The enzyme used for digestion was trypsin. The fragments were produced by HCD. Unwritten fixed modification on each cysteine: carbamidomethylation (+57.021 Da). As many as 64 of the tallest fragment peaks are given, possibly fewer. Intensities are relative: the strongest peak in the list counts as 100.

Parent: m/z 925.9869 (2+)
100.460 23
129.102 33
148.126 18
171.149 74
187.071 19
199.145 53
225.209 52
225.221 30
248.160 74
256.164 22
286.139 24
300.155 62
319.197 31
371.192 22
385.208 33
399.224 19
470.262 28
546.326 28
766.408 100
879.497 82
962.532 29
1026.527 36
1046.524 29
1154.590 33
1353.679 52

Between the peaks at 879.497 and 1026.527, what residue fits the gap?
The distance between the peaks is 147.030, which fits the residue mass of methionine (M) with oxidation, 147.035.

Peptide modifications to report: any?
Yes. What should be reported: oxidation on M9.

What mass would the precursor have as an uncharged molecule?
Subtract 1.00728 from the m/z and multiply the result by 2: 1849.959 Da.

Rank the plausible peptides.
VVGELAQQM(+15.99)IGYNLATK
Confidence: 0.99
Not ruled out: none found

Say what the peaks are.
y1-H2O (129.10), a2 (171.15), int GE (187.07), b2 (199.15), y2 (248.16), b3 (256.16), int VGE (286.14), int GEL (300.16), y3 (319.20), int GELA (371.19), b4 (385.21), int VGEL (399.22), y5 (546.33), y7 (766.41), y8 (879.50), y9-CH4SO (962.53), y9 (1026.53), y10 (1154.59), y12 (1353.68)

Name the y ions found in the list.
y2, y3, y5, y7, y8, y9, y10 and y12.